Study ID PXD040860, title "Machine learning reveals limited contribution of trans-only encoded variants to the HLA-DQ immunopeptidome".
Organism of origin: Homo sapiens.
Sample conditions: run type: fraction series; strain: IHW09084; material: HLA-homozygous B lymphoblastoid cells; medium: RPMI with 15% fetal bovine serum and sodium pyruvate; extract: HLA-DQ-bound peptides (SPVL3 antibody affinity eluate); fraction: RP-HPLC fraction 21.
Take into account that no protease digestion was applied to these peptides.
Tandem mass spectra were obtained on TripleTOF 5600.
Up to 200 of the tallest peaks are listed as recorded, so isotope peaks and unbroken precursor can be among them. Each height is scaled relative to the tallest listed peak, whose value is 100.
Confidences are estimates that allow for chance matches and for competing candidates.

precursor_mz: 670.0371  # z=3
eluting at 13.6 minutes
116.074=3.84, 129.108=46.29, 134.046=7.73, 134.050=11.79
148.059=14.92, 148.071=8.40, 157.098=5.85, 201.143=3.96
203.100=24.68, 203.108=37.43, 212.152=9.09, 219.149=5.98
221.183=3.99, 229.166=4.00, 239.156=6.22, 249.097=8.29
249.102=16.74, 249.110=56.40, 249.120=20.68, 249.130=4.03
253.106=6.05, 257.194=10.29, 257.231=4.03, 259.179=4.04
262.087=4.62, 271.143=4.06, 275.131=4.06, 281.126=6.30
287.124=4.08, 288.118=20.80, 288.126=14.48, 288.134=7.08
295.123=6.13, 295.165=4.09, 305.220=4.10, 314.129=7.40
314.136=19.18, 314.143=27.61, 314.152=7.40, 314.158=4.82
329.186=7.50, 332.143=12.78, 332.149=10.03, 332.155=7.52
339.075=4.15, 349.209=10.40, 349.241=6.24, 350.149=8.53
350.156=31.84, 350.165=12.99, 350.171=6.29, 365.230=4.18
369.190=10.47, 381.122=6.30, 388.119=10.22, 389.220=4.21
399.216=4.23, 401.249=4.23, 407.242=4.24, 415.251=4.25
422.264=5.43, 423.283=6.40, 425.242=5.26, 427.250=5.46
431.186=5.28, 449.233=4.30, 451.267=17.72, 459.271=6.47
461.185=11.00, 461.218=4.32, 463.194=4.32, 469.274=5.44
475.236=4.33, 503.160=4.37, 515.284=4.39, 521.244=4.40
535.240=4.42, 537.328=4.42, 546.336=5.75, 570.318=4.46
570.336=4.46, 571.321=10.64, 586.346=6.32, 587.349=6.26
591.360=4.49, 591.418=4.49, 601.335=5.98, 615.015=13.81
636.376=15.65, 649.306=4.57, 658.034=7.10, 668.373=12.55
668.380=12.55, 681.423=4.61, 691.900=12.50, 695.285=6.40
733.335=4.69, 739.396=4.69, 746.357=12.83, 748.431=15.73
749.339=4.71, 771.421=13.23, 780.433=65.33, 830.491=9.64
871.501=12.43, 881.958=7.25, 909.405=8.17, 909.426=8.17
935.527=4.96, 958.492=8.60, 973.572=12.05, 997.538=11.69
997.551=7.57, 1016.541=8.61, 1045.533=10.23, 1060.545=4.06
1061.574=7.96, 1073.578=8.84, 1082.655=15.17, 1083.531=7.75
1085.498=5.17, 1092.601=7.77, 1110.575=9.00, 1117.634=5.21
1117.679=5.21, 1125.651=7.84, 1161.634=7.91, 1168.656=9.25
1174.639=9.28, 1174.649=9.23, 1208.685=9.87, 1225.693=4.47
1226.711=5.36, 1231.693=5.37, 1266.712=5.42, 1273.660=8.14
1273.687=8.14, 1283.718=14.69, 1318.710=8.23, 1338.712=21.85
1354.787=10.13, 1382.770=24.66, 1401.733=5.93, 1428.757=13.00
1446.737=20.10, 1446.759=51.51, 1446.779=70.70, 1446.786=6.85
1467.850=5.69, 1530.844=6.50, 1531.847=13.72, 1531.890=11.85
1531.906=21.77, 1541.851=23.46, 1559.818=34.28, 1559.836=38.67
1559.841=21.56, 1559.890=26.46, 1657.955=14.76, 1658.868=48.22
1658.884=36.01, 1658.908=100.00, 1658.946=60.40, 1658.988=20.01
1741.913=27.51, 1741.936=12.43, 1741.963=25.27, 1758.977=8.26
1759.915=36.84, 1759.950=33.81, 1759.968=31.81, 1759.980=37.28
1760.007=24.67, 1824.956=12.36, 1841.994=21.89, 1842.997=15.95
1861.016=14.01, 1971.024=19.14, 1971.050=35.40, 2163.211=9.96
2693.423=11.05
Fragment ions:
- 1658.908: b15
- 1446.779: b13
- 780.433: b14^2
- 249.110: y2
- 350.156: y3
- 1759.968: b16
- 1741.963: b16-H2O
- 1382.770: b13-CH4SO
- 1541.851: b14-H2O
- 1559.841: b14
- 148.059: y1
- 1861.016: b17
- 771.421: b14-H2O^2
- 1428.757: b13-H2O
- 332.143: y3-H2O
- 871.501: b16-H2O^2
- 1318.710: b12
- 157.098: b2
- 469.274: b5-H2O
- 1231.693: b11
- 1117.634: b10
- 570.318: b6-H2O
- 415.251: int(LVTT)
Best candidate: VGTKTTIRLM(+15.99)NSQLVTTE
Conf.: probable, 90%
Alternative assignments: nothing close
Formula: C84H150N24O30S | Calculated mass: 2007.0670 Da | Precursor error: +11.2 ppm | Protein's organism: Homo sapiens | Observed mass: 2007.089 Da | Stretches of unproven order: V1-G2, T3-M10